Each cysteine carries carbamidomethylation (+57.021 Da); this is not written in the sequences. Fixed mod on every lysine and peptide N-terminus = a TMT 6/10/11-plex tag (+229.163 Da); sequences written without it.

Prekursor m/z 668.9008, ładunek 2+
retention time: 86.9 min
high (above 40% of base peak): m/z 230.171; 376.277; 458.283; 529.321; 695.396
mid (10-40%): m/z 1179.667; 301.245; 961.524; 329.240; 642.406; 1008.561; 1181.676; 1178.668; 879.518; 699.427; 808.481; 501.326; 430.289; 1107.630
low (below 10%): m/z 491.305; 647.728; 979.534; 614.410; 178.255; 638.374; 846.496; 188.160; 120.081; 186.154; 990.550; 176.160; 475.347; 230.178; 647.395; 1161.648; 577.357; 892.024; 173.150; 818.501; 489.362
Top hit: VEAIGFDK
ID confidence: 99%
Other contenders: -
Modifications: only the fixed ones
Elemental formula: C56[13C]8H103N11[15N]2O17
Calculated mass: 1335.7804 Da
Share of listed intensity explained: 77%
Bonds covered: 7 of 7
Source protein: Copper-exporting P-type ATPase (Dhaf_3727, B8FRI3)
Order not fixed by the main ion series: none
Identified fragments:
230.171 → cleaved tag
376.277 → y1
458.283 → b2
529.321 → b3
695.396 → y4
301.245 → a1
961.524 → b7
329.240 → b1
642.406 → b4
1008.561 → y7
879.518 → y6
699.427 → b5
808.481 → y5
501.326 → a3
430.289 → a2
491.305 → y2
614.410 → a4
638.374 → y3
846.496 → b6
120.081 → Imm-F
990.550 → y7-H2O
818.501 → a6

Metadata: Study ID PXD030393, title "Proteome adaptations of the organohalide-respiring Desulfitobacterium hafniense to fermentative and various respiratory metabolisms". Species sampled: Desulfitobacterium hafniense DCB-2. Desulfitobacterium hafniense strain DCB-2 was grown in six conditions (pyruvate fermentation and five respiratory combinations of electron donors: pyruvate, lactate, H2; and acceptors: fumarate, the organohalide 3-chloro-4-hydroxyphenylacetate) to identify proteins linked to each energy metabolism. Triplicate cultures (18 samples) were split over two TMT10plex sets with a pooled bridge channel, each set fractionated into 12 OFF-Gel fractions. The sample: strain: DCB-2; material: cells; extract: OFF-Gel peptide fraction; fraction: 02. enzyme=trypsin. Spectra were recorded on Orbitrap Fusion Lumos using HCD fragmentation.